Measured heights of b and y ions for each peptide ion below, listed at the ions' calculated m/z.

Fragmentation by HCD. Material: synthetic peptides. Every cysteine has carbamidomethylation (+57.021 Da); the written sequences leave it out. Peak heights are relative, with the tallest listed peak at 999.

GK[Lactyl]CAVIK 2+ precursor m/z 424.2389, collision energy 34
147.113 999 y1
258.145 608 b2
260.197 735 y2
359.265 226 y3
418.175 52 b3
430.302 199 y4
489.213 99 b4
588.281 150 b5

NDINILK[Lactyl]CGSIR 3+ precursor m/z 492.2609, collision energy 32
175.119 416 y1
188.121 13 y3^2
288.203 220 y2
296.647 139 y5^2
343.161 63 b3
375.235 90 y3
432.257 191 y4
457.204 140 b4
570.288 226 b5
680.866 999 y11^2
683.372 84 b6
792.403 16 y6

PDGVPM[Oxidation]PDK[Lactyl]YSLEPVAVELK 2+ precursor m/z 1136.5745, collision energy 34
147.113 375 y1
213.087 158 b2
260.197 442 y2
270.108 558 b3
369.177 392 b4
389.239 223 y3
488.308 273 y4
559.345 248 y5
613.265 228 b6
755.466 999 y7
830.446 402 y14^2
884.509 226 y8
952.490 512 y16^2
997.593 174 y9
1084.625 396 y10
1247.688 215 y11
1447.804 190 y12
1659.884 737 y14

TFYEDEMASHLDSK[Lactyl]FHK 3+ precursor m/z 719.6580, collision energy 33
147.113 299 y1
249.123 631 b2
284.172 512 y2
431.240 320 y3
542.283 105 y8^2
585.799 103 y9^2
621.317 131 y10^2
631.356 78 y4
686.838 201 y11^2
718.388 296 y5
751.359 196 y12^2
808.872 479 y13^2
833.415 369 y6
873.394 493 y14^2
946.499 313 y7
954.925 999 y15^2
1083.558 280 y8
1170.590 421 y9
1241.627 305 y10
1372.668 85 y11
1501.710 34 y12

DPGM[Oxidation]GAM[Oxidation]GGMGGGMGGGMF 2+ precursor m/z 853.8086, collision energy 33
166.086 308 y1
213.087 103 b2
270.108 97 b3
297.127 298 y2
411.170 23 y4
417.144 108 b4
468.191 48 y5
474.165 43 b5
545.202 206 b6
599.232 35 y6
692.238 193 b7
749.259 85 b8
806.281 268 b9
937.321 334 b10
994.343 154 b11
1051.364 150 b12
1108.386 999 b13
1239.426 77 b14
1410.490 85 b17

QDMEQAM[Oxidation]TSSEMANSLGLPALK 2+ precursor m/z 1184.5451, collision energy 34
260.197 218 y2
331.234 156 y3
375.133 176 b3
428.287 999 y4
598.392 257 y6
798.508 184 y8

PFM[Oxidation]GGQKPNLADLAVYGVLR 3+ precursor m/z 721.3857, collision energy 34
175.119 394 y1
288.203 185 y2
444.293 151 y4
607.356 358 y5
706.425 456 y6
777.462 563 y7
890.546 379 y8
1005.573 875 y9
1076.610 999 y10
1189.694 199 y11

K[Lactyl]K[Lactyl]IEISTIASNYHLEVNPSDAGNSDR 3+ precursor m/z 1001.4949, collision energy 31
175.119 270 y1
201.123 77 b2^2
290.146 14 y2
310.143 10 y6^2
322.187 2 b4^2
377.178 3 y3
401.239 999 b2
422.245 7 b6^2
459.699 6 y9^2
491.221 12 y4
514.324 409 b3
529.311 27 b8^2
548.242 63 y5
564.829 5 b9^2
619.279 254 y6
643.366 310 b4
734.306 17 y7
746.898 14 b12^2
755.848 96 y14^2
815.428 134 b13^2
821.338 14 y8
837.379 33 y15^2
871.970 48 b14^2
894.401 56 y16^2
918.391 263 y9
936.491 71 b15^2
937.917 81 y17^2
944.530 101 b7
973.435 191 y18^2
986.025 11 b16^2
1029.977 64 y19^2
1032.434 226 y10
1043.047 33 b17^2
1057.614 8 b8
1080.501 113 y20^2
1124.017 382 y21^2
1128.651 17 b9
1131.503 88 y11
1180.559 281 y22^2
1215.683 7 b10
1245.081 398 y23^2
1256.632 8 b22^2
1260.545 133 y12
1301.623 420 y24^2
1313.653 3 b23^2
1373.629 138 y13
1401.681 41 y25^2
1492.789 2 b12
1510.688 58 y14
1673.751 51 y15
1742.932 10 b14
1874.826 4 y17
1945.864 5 y18

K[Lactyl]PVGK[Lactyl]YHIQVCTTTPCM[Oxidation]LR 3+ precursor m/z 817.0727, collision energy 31
175.119 40 y1
288.203 5 y2
298.176 11 b2
397.245 63 b3
435.238 7 y3
454.266 4 b4
477.756 15 b7^2
534.298 12 b8^2
598.327 39 b9^2
647.861 17 b10^2
654.382 3 b5
692.322 16 y5
727.877 8 b11^2
793.370 11 y6
816.886 12 y13^2
817.445 999 b6
828.924 34 b13^2
927.975 8 b15^2
954.504 12 b7
1067.588 3 b8
1125.047 2 y18^2
1195.647 6 b9
1294.715 4 b10
1382.623 2 y11

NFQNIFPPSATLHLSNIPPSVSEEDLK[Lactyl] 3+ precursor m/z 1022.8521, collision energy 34
110.071 347 y1^2
262.119 208 b2
390.177 348 b3
504.220 268 b4
617.304 195 b5
792.362 177 y6
1088.563 283 b20^2
1152.092 289 y21^2
1172.568 999 y10

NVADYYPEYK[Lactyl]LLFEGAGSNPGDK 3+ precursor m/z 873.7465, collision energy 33
147.113 331 y1
214.119 440 b2
262.140 340 y2
285.156 256 b3
319.161 63 y3
400.183 104 b4
416.214 999 y4
530.257 202 y5
563.246 152 b5
617.289 143 y6
674.310 453 y7
726.309 244 b6
745.348 201 y8
802.369 864 y9
931.412 384 y10
1078.480 436 y11
1191.564 267 y12
1304.648 103 y13